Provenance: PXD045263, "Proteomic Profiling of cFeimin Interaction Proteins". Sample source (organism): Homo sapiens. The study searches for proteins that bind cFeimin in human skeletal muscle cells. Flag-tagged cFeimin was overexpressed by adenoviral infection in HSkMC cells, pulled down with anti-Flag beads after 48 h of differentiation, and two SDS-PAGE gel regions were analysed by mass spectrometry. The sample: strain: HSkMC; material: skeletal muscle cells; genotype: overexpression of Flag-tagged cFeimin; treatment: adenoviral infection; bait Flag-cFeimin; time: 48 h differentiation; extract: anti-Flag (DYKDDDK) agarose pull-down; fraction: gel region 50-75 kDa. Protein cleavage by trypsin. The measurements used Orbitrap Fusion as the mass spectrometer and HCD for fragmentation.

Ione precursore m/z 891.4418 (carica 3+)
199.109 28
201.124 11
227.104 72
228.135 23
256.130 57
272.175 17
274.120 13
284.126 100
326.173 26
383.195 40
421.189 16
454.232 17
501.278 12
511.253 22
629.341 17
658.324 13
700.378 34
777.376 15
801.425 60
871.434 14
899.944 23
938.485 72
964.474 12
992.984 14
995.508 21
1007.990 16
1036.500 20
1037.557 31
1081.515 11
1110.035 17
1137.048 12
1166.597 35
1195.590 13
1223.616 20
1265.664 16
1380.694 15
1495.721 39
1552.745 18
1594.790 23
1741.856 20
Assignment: APEVNLNAPDVDVHGPDWNLKM[+15.9949]PK [0.60]; something unlisted [0.40]
Explained peaks:
199.109 28 <n/a>
201.124 11 <n/a>
227.104 72 <n/a>
228.135 23 <n/a>
256.130 57 <n/a>
272.175 17 <n/a>
274.120 13 <n/a>
284.126 100 <n/a>
326.173 26 <n/a>
383.195 40 <n/a>
421.189 16 <n/a>
454.232 17 <n/a>
501.278 12 <n/a>
511.253 22 <b5>
629.341 17 <n/a>
658.324 13 <n/a>
700.378 34 <n/a>
777.376 15 <n/a>
801.425 60 <n/a>
871.434 14 <n/a>
899.944 23 <n/a>
938.485 72 <n/a>
964.474 12 <n/a>
992.984 14 <n/a>
995.508 21 <n/a>
1007.990 16 <n/a>
1036.500 20 <n/a>
1037.557 31 <n/a>
1081.515 11 <n/a>
1110.035 17 <n/a>
1137.048 12 <n/a>
1166.597 35 <n/a>
1195.590 13 <n/a>
1223.616 20 <n/a>
1265.664 16 <n/a>
1380.694 15 <n/a>
1495.721 39 <n/a>
1552.745 18 <y13>
1594.790 23 <n/a>
1741.856 20 <n/a>